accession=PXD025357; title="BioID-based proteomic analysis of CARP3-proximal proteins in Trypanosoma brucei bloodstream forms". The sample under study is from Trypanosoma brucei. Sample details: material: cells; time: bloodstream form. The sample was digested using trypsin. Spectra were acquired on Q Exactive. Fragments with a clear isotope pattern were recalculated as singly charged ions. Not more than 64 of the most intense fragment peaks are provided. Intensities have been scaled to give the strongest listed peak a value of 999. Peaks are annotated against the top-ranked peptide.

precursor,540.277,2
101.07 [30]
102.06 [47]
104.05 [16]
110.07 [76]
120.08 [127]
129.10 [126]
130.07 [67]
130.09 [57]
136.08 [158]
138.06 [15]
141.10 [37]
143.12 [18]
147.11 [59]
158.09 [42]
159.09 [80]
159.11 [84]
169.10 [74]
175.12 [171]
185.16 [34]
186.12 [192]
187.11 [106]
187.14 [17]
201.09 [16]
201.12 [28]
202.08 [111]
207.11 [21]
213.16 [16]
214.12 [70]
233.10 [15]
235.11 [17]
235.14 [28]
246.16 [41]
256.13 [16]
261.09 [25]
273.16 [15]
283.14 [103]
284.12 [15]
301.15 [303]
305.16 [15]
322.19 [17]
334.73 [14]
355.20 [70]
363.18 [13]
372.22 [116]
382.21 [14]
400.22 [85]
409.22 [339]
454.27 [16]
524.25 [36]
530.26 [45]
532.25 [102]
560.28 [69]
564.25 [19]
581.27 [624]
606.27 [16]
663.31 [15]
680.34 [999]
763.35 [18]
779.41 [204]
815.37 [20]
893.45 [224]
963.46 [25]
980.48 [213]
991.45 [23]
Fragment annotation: Imm-F 120.08; y1-NH3+ 158.09; a2+ 159.11; b2-H2O+ 169.10; y1+ 175.12; NV-CO internal 186.12; b2+ 187.11; SN internal 202.08; SF-CO internal 207.11; NV internal 214.12; SF internal 235.11; a3+ 273.16; b3-H2O+ 283.14; b3-NH3+ 284.12; b3+ 301.15; y2-NH3+ 305.16; y2+ 322.19; a4+ 372.22; b4-H2O+ 382.21; b4+ 400.22; y3+ 409.22; y4+ 524.25; y5-NH3+ 564.25; y5+ 581.27; y6-NH3+ 663.31; y6+ 680.34; y7+ 779.41; y8+ 893.45; y9-NH3+ 963.46; y9+ 980.48
Interpretation: VSNVVGDSFR
Confidence in the match: high, 99%
Chemical formula: C46H74N14O16 | Calculated monoisotopic mass: 1078.5407 Da | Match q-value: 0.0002 | Observed mass: 1078.539 Da | Order taken from the database: none